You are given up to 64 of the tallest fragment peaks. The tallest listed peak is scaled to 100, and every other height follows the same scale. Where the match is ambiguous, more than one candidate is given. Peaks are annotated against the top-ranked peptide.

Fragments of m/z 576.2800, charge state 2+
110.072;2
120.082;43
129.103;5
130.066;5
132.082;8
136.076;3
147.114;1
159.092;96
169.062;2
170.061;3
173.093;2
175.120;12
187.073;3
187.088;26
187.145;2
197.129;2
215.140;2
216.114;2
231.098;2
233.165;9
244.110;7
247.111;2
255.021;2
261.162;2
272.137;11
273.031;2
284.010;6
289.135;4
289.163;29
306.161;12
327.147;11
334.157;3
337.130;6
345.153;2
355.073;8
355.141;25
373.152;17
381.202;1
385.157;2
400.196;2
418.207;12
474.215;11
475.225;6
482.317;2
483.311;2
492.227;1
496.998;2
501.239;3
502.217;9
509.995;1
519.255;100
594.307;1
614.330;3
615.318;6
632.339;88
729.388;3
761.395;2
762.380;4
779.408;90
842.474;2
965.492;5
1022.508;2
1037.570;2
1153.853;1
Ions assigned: 175.120 -> y1, 289.163 -> y2, 418.207 -> y3, 519.255 -> y4, 632.339 -> y5, 779.408 -> y6, 965.492 -> y7, 1022.508 -> y8, 187.073 -> b2, 373.152 -> b3, 272.137 -> y2-NH3, 400.196 -> y3-H2O, 501.239 -> y4-H2O, 614.330 -> y5-H2O, 615.318 -> y5-NH3, 761.395 -> y6-H2O, 762.380 -> y6-NH3, 381.202 -> y6-H2O 2+, 169.062 -> b2-H2O, 355.141 -> b3-H2O, 345.153 -> a3, 187.145 -> IT-CO internal, 197.129 -> IT-H2O internal, 215.140 -> IT internal, 216.114 -> GW-CO internal, 231.098 -> TE internal, 233.165 -> FI-CO internal, 244.110 -> GW internal, 261.162 -> FI internal, 306.161 -> WF-CO internal, 334.157 -> WF internal, 120.082 -> immonium F, 159.092 -> immonium W
Proposed sequence: EGWFITENR
Probability correct: 99%
Formula: C52H74N14O16 | Matched intensity: 81% | Backbone bonds with an ion: 8 of 8 | From protein: Glycerophosphocholine cholinephosphodiesterase ENPP6 (ENPP6, Q6UWR7) | Protein's organism: Homo sapiens

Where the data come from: The biological source of the sample is Homo sapiens. The experiment used HCD for fragmentation.